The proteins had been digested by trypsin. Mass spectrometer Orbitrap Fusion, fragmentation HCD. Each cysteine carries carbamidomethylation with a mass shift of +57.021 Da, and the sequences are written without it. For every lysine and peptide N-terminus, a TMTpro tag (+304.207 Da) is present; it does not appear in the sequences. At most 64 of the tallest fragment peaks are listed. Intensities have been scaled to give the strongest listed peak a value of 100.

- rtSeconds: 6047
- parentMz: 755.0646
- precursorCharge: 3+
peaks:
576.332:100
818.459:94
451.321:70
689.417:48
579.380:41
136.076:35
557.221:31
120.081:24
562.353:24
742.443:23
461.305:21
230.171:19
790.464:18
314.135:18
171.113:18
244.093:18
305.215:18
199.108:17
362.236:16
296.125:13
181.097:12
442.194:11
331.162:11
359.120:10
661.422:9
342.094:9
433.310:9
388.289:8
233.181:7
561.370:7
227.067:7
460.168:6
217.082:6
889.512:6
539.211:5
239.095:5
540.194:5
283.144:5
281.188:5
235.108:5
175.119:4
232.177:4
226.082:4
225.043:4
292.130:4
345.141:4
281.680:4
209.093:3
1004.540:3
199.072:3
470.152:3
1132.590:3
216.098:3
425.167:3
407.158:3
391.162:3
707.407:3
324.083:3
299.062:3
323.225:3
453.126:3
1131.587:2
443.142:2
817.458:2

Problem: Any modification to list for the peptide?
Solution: No, nothing to report.

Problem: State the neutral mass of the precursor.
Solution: 2262.172 Da, found by subtracting 1.00728 from the m/z and multiplying the difference by 3.

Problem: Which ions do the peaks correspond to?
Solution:
120.08 → Imm-F
136.08 → Imm-Y
171.11 → internal PT-CO
181.10 → internal PT-H2O
199.07 → internal TD-H2O
199.11 → internal PT
216.10 → internal DQ-CO
217.08 → internal TD
244.09 → internal DQ
281.68 → y2-NH3++
292.13 → internal YQ
296.13 → internal PTD-H2O
305.22 → whole tag
314.14 → internal PTD
345.14 → internal TDQ
359.12 → internal DQD
362.24 → b1
391.16 → internal QDF
433.31 → a2
442.19 → internal PTDQ
451.32 → y1
460.17 → internal TDQD
461.31 → b2
557.22 → internal PTDQD
561.37 → y2-H2O
562.35 → y2-NH3
576.33 → b3
579.38 → y2
661.42 → a4
689.42 → b4
742.44 → y3
790.46 → a5
818.46 → b5
889.51 → y4
1004.54 → y5
1131.59 → b8
1132.59 → y6

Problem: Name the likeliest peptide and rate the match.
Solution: GVDLEPTDQDFYQK
Probability correct: 99%

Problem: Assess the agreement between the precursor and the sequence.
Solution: Calculated m/z: 755.0628; error: +2.4 ppm.

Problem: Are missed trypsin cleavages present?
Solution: None were missed.

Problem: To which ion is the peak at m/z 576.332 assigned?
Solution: That's b3 at m/z 576.332, in other words the first 3 residues (GVD), charge 1+.